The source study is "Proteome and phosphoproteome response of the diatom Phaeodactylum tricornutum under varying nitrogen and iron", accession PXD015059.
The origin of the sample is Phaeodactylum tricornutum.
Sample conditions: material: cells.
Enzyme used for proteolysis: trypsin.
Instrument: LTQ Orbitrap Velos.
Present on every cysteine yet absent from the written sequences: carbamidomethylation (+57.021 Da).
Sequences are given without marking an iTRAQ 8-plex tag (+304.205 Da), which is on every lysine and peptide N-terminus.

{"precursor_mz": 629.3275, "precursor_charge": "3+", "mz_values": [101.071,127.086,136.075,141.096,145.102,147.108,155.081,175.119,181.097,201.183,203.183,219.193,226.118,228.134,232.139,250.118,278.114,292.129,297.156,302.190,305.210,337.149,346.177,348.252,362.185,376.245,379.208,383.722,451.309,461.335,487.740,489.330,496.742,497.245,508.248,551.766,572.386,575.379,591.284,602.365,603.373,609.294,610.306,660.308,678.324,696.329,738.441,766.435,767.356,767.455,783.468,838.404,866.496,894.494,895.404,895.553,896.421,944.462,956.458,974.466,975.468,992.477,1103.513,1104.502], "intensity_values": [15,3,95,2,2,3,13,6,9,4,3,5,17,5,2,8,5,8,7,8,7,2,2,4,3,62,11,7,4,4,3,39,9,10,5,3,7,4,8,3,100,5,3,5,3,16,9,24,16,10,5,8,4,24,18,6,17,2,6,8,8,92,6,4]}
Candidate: AINYQPGAASTEFGR (0.99)
Modifications: only the fixed ones
Formula: C76[13C]7H128N23[15N]O26
Calculated mass: 1884.9637 Da
Intensity explained: 85%
Cleavages seen: 14 of 14
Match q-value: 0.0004
Protein match: Uncharacterized protein (PHATRDRAFT_37959, B7G4J1)
Location: 41-55
Protein's organism: Phaeodactylum tricornutum
Precursor neutral mass: 1884.961 Da
Peak labels: Q immonium = 101.071 | internal PG-CO = 127.086 | Y immonium = 136.075 | internal PG = 155.081 | y1 = 175.119 | internal QP = 226.118 | internal IN = 228.134 | y2 = 232.139 | internal NY-CO = 250.118 | internal NY = 278.114 | internal YQ = 292.129 | internal PGAA = 297.156 | tag ion = 305.210 | a1 = 348.252 | y3-NH3 = 362.185 | b1 = 376.245 | y3 = 379.208 | a2 = 461.335 | y10-H2O^2 = 487.740 | b2 = 489.330 | y10^2 = 496.742 | y10^2 iso1 = 497.245 | y4 = 508.248 | y11-H2O^2 = 551.766 | a3 = 575.379 | y5-H2O = 591.284 | b3 = 603.373 | y5 = 609.294 | y6-H2O = 678.324 | y6 = 696.329 | a4 = 738.441 | b4 = 766.435 | y7 = 767.356 | y8 = 838.404 | a5 = 866.496 | b5 = 894.494 | y9 = 895.404 | y10-H2O = 974.466 | y10-H2O iso1 = 975.468 | y10 = 992.477 | y11-NH3 = 1103.513